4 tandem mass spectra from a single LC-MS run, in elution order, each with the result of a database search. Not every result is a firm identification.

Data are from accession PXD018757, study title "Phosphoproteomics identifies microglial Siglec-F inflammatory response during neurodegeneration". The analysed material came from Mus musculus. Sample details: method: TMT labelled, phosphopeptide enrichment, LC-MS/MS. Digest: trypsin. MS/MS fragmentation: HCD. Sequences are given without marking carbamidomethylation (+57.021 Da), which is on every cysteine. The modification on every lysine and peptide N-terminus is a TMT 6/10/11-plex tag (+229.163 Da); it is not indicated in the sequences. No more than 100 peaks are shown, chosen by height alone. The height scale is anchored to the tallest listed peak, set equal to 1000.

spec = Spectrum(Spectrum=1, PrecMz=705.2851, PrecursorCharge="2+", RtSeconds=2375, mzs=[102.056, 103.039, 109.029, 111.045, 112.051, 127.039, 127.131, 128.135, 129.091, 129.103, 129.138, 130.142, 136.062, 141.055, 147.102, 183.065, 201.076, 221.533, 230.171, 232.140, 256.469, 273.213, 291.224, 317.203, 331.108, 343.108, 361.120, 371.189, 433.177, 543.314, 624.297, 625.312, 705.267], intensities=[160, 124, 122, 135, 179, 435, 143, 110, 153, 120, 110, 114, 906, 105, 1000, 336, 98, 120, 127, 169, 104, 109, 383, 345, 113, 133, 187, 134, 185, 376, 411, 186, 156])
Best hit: no peptide assigned
Measured neutral mass: 1408.556 Da

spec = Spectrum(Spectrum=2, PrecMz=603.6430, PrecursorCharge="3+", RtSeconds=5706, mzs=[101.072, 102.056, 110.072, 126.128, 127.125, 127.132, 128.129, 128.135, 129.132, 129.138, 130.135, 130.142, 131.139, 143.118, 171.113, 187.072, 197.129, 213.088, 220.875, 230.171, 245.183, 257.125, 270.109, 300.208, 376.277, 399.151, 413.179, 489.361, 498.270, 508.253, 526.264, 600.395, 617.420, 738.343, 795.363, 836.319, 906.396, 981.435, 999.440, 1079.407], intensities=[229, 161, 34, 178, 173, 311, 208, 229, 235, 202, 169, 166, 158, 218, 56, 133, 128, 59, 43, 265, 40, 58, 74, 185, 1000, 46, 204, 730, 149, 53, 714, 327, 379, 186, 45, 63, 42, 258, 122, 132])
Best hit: no confident match
Measured neutral mass: 1807.907 Da

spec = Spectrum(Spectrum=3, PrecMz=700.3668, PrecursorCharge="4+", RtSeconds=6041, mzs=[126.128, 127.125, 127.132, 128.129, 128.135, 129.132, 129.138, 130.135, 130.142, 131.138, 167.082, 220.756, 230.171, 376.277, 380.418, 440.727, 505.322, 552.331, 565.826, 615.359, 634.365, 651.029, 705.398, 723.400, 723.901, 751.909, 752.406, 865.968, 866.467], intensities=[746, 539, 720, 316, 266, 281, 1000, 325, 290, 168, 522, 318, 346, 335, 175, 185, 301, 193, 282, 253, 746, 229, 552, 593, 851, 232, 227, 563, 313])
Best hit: not identified
Measured neutral mass: 2797.438 Da

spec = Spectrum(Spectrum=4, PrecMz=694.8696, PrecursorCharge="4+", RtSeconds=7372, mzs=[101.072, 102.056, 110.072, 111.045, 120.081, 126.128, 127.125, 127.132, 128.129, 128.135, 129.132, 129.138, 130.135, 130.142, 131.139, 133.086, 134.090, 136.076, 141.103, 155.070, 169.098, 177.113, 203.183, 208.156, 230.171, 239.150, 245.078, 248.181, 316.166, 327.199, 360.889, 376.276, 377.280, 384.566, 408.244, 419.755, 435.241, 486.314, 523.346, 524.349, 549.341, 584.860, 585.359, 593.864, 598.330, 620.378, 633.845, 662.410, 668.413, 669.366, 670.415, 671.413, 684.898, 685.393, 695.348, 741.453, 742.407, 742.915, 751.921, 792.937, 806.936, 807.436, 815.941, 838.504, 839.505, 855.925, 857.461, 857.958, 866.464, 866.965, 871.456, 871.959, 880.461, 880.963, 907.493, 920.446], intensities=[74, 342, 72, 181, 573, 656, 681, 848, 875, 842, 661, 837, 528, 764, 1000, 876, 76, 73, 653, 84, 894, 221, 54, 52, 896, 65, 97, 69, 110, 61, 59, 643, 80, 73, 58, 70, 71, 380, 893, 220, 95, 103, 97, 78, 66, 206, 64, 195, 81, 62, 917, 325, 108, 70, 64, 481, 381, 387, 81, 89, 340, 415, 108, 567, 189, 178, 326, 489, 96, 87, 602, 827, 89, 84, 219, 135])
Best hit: not identified
Measured neutral mass: 2775.449 Da